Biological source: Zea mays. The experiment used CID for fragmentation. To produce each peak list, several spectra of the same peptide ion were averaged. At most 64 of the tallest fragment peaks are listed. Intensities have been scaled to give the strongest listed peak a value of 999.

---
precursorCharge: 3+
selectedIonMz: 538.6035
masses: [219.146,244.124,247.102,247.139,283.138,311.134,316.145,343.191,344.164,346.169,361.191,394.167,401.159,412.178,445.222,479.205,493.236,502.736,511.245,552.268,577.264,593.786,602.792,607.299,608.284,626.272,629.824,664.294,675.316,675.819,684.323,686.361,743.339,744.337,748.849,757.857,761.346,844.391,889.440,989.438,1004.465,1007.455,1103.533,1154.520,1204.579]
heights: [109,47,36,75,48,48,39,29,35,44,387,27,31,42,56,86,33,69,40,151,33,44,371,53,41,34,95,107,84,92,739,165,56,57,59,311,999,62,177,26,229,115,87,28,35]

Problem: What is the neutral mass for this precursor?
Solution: The m/z less the proton mass (1.00728), all multiplied by 3, is 1612.789 Da.

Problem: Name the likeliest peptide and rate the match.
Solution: VFYTVDKPSTDWR (99%)

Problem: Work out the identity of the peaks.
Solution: 361.191 = y2+ +WR, 577.264 = y4+ +TD, 664.294 = y5+ +S, 761.346 = y6+ +P, 889.440 = y7+ +K, 445.222 = y7++, 1004.465 = y8+ +D, 502.736 = y8++, 1103.533 = y9+ +V, 552.268 = y9++, 1204.579 = y10+ +T, 602.792 = y10++, 684.323 = y11++ +Y, 757.857 = y12++ +F, 247.139 = b2+ +VF, 511.245 = b4+ +YT, 344.164 = y2-NH3+, 743.339 = y6-H2O+, 593.786 = y10-H2O++, 675.316 = y11-H2O++, 748.849 = y12-H2O++, 493.236 = b4-H2O+, 219.146 = a2+, 244.124 = int DK, 283.138 = int FY-CO, 311.134 = int FY, 316.145 = int TVD, 343.191 = int VDK, 394.167 = int FYT-H2O, 401.159 = int PSTD, 412.178 = int FYT, 479.205 = int YTVD, 675.819 = y11-H2O++ isotope

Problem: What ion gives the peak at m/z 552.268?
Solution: Assignment for m/z 552.268: y9++, i.e. the last 9 residues (VDKPSTDWR), charge 2+.

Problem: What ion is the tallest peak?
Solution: What appears at m/z 761.346 is y6+, namely the last 6 residues (PSTDWR), charge 1+.